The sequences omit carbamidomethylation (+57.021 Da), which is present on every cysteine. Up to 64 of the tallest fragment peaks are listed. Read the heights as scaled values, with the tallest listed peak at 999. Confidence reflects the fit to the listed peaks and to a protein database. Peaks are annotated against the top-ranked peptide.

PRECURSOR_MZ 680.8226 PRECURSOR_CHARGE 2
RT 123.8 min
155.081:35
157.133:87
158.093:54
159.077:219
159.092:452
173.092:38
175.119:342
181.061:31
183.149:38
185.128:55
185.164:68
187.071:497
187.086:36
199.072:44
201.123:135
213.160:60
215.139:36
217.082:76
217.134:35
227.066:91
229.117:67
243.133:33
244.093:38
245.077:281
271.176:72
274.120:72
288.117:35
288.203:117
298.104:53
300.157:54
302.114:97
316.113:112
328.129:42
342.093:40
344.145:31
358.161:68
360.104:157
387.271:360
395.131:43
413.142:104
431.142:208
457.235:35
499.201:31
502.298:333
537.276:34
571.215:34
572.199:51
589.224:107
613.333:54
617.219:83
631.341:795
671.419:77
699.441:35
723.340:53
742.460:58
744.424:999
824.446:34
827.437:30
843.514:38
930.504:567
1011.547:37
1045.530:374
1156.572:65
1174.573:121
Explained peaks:
  175.12 y1 +R
  288.20 y2 +L
  387.27 y3 +V
  502.30 y4 +D
  631.34 y5 +E
  744.42 y6 +L
  930.50 y7 +W
  1045.53 y8 +D
  1174.57 y9 +E
  187.07 b2 +AD
  316.11 b3 +E
  431.14 b4 +D
  617.22 b5 +W
  158.09 y1-NH3
  271.18 y2-NH3
  613.33 y5-H2O
  1156.57 y9-H2O
  298.10 b3-H2O
  159.08 a2
  288.12 a3
  589.22 a5
  185.16 int. VL-CO
  213.16 int. VL
  215.14 int. LE-CO
  217.08 int. DE-CO
  227.07 int. DE-H2O
  243.13 int. LE
  245.08 int. DE
  274.12 int. DW-CO
  302.11 int. DW
  342.09 int. DED-H2O
  344.15 int. EDV
  358.16 int. LED
  360.10 int. DED
  159.09 Imm-W
Candidates, best first:
- ADEDWLEDVLR [0.99]
Modified residues: none
Theoretical neutral mass: 1359.6307 Da
Cleavages seen: 9 of 10
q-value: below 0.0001
From protein: Peptidyl-tRNA hydrolase (pth, Q5LV91)
Neutral mass: 1359.631 Da
Residues the ladder does not order: A1-D2

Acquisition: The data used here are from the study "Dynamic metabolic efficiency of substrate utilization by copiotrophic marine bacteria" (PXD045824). The study covers Alteromonas macleodii and Ruegeria pomeroyi DSS-3. Sample conditions: strain: DSS-3; material: cells; medium: glucose + acetate. Digestion: trypsin. The instrument in this experiment was Orbitrap Fusion.